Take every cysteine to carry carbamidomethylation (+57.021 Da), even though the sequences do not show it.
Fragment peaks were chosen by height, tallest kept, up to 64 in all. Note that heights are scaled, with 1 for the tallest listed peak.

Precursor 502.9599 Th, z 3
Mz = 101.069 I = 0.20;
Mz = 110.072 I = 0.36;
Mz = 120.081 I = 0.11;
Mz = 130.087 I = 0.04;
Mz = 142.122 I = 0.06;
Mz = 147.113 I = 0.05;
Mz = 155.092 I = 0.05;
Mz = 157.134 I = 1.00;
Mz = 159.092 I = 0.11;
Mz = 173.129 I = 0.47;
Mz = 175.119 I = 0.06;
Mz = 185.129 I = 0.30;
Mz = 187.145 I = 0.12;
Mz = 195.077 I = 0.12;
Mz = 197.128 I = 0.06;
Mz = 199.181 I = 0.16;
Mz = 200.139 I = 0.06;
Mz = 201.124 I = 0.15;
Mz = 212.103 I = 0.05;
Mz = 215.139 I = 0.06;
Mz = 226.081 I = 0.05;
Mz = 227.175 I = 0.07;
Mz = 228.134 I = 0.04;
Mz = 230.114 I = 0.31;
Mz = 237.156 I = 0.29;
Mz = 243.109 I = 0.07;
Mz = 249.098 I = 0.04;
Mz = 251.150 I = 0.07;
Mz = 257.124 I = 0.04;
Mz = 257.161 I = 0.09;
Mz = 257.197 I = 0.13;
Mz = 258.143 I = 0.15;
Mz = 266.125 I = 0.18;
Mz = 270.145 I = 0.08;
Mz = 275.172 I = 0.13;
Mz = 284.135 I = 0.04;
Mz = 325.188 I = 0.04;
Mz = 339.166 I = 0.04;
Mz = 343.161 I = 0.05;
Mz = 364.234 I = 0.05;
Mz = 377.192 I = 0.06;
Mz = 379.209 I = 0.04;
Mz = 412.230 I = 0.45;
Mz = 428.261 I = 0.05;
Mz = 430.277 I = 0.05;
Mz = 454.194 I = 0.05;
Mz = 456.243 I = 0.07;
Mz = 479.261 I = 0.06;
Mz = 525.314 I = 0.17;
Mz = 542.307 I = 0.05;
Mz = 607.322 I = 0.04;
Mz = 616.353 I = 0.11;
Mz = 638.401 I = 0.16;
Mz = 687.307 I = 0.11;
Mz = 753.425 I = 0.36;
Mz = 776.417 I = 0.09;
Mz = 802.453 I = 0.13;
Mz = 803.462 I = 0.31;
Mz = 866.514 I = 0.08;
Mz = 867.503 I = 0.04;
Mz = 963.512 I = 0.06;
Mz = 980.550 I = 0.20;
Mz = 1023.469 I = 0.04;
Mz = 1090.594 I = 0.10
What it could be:
1. ALITQNIDLLHQK	99%
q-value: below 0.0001
Stretches of unproven order: A1-L2, I3-Q5
Interpreted peaks: 110.072 -> imm H; 130.087 -> y(1)-NH3; 147.113 -> y(1); 157.134 -> a(2); 185.129 -> b(2); 187.145 -> int(IT-CO); 197.128 -> int(IT-H2O); 199.181 -> int(LI-CO); 200.139 -> int(NI-CO); 212.103 -> int(TQ-H2O); 215.139 -> int(IT); 227.175 -> int(LI); 228.134 -> int(NI); 230.114 -> int(TQ); 243.109 -> int(QN); 251.150 -> int(LH); 257.161 -> y(2)-H2O; 258.143 -> y(2)-NH3; 266.125 -> int(HQ); 275.172 -> y(2); 343.161 -> int(NID); 364.234 -> int(LLH); 379.209 -> int(LHQ); 412.230 -> y(3); 456.243 -> int(NIDL); 479.261 -> int(DLLH); 525.314 -> y(4); 638.401 -> y(5); 753.425 -> y(6); 866.514 -> y(7); 980.550 -> y(8); 1090.594 -> y(9)-H2O

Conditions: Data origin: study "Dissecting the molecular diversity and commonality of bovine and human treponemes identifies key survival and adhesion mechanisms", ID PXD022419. Sample details: material: cell pellet. Digestion was done with trypsin. Instrument used: Q Exactive.